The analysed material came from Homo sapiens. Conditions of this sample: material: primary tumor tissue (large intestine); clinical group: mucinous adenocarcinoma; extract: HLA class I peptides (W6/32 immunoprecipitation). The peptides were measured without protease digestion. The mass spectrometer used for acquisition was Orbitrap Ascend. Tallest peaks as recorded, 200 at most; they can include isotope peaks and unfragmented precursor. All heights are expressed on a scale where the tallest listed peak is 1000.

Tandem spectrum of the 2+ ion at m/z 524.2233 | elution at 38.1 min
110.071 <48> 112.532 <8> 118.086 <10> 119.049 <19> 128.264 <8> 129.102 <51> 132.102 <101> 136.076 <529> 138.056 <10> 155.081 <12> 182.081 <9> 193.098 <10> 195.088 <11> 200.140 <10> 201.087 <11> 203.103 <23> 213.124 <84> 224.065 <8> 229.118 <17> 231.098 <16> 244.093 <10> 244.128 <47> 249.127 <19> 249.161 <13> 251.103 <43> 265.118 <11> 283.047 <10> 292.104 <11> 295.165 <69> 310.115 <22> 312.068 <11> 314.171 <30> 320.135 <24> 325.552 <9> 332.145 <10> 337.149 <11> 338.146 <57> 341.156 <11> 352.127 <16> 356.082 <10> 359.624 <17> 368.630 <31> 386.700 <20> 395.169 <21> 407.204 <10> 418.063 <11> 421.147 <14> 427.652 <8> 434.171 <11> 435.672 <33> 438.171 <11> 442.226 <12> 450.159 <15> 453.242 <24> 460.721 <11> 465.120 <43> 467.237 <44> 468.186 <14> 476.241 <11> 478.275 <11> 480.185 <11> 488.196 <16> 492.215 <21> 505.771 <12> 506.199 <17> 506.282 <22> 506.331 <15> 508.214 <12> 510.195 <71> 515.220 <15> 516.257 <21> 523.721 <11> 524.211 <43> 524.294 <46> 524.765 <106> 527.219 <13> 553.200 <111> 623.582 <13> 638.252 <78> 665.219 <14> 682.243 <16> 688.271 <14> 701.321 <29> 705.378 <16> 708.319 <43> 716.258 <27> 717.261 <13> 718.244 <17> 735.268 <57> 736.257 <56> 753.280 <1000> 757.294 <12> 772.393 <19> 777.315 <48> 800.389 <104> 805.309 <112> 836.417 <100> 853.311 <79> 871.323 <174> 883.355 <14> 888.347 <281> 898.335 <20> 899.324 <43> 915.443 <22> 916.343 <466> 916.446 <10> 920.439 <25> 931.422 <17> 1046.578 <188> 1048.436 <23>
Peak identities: {"132.102": "y1 +I", "295.165": "y2 +Y", "201.087": "b2 +AE", "338.146": "b3 +H", "395.169": "b4 +G", "510.195": "b5 +D", "638.252": "b6 +Q", "753.280": "b7 +D", "916.343": "b8 +Y", "320.135": "b3-18", "735.268": "b7-18", "736.257": "b7-17", "368.630": "b7-17^2", "898.335": "b8-18", "899.324": "b8-17", "450.159": "b8-17^2", "888.347": "a8", "515.220": "p-18^2", "195.088": "internal HG", "244.093": "internal DQ", "310.115": "internal HGD", "438.171": "internal HGDQ", "110.071": "immonium H", "136.076": "immonium Y"}
Match: AEHGDQDYI - 0.99
PTMs: none
Calculated mass: 1046.4305 Da
Mass error: +1.5 ppm
Matched intensity: 55%
Bonds covered: 7 of 8
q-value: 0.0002
Source protein: Bax inhibitor 1 (TMBIM6, P55061)
Residues: 196-204
Stretches of unproven order: A1-E2